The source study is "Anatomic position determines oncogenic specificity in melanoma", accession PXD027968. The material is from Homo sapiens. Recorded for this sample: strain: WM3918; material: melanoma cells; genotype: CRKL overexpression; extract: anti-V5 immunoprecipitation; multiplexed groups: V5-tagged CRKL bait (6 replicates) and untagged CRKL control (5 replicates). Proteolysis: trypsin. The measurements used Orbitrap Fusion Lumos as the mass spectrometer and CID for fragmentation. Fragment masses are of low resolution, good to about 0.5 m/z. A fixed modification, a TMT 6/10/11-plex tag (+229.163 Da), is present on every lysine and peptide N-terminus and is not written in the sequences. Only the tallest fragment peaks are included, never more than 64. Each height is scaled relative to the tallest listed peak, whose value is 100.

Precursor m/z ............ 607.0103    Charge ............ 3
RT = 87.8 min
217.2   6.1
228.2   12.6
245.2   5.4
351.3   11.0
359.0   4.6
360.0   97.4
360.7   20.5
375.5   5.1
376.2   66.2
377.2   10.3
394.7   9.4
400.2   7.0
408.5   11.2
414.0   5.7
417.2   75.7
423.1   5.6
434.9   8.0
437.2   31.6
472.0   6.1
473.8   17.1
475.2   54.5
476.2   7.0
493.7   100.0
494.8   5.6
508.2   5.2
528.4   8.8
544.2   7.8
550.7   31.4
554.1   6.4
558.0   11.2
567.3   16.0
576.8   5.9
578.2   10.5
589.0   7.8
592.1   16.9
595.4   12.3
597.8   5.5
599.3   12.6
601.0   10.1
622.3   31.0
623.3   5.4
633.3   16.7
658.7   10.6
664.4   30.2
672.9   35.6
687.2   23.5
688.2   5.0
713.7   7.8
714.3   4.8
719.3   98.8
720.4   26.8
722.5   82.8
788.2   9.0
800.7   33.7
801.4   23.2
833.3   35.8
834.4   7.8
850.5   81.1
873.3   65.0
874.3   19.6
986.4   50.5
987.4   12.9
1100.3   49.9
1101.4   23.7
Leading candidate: QEEAWINPFVK (confident)
Chemical formula: C80[13C]8H133N17[15N]2O22 | Monoisotopic mass: 1818.0082 Da | Share of listed intensity explained: 66% | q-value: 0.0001 | Taxon: Homo sapiens
Fragment assignments: y1 376.2 | y2 475.2 | y3 622.3 | y4 719.3 | y5 833.3 | y5^2 417.2 | y6^2 473.8 | y7^2 567.3 | b4 687.2 | b5 873.3 | b5^2 437.2 | b6 986.4 | b6^2 493.7 | b7 1100.3 | b7^2 550.7 | b8^2 599.3 | b9^2 672.9 | b10^2 722.5 | y1-NH3 359.0 | precursor-H2O^3 601.0 | y1 M+1 377.2 | y2 M+1 476.2 | y3 M+1 623.3 | b4 M+1 688.2 | y4 M+1 720.4 | y5 M+1 834.4 | b5 M+1 874.3 | b6 M+1 987.4 | b7 M+1 1101.4